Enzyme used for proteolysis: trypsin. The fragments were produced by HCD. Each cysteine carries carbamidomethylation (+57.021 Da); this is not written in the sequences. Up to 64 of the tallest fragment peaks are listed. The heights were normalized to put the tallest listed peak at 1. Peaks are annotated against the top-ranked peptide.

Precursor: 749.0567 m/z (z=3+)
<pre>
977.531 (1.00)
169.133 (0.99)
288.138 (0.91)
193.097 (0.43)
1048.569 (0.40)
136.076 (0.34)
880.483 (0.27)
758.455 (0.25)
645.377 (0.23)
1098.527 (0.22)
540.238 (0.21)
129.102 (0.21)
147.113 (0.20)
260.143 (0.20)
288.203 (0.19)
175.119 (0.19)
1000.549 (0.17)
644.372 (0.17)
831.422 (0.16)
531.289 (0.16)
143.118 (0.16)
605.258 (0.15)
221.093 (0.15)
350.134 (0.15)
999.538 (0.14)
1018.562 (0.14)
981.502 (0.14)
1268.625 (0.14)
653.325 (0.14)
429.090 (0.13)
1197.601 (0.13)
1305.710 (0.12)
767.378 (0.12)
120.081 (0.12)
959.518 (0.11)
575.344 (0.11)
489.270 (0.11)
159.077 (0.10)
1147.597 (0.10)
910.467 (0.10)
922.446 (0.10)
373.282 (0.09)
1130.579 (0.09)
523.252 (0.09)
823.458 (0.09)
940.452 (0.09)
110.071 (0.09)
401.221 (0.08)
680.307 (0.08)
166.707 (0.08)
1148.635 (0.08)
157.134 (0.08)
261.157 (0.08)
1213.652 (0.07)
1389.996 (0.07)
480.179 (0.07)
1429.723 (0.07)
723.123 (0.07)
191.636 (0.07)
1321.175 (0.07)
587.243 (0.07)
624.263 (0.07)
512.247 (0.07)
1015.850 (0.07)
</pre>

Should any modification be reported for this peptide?
Yes, record carbamylation on the N-terminus.

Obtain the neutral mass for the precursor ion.
Mass (neutral) 2244.148 Da, computed as (m/z − 1.00728) × 3.

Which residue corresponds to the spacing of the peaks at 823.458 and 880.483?
The difference is 57.025, which corresponds to glycine (G), residue mass 57.021.

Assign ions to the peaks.
- y1 +K, 147.113
- y3 +LI, 373.282
- y5 +SD, 575.344
- y7 +TF, 823.458
- y8 +G, 880.483
- y9 +P, 977.531
- y9^2, 489.270
- y10 +A, 1048.569
- y13 +SAV, 1305.710
- b2 +[+43.0058]-LM, 288.138
- b3 +I, 401.221
- b8, 940.452
- b10 +SA, 1098.527
- b11 +V, 1197.601
- b12 +A, 1268.625
- y9-18, 959.518
- b8-18, 922.446
- a1, 129.102
- a2, 260.143
- internal SA, 159.077
- internal FSD, 350.134
- internal PGTFSD, 605.258
- imm. H, 110.071
- imm. F, 120.081

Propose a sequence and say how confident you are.
[+43.0058]-LMISDSHISAVAPGTFSDLIK
Chance of being right: 99%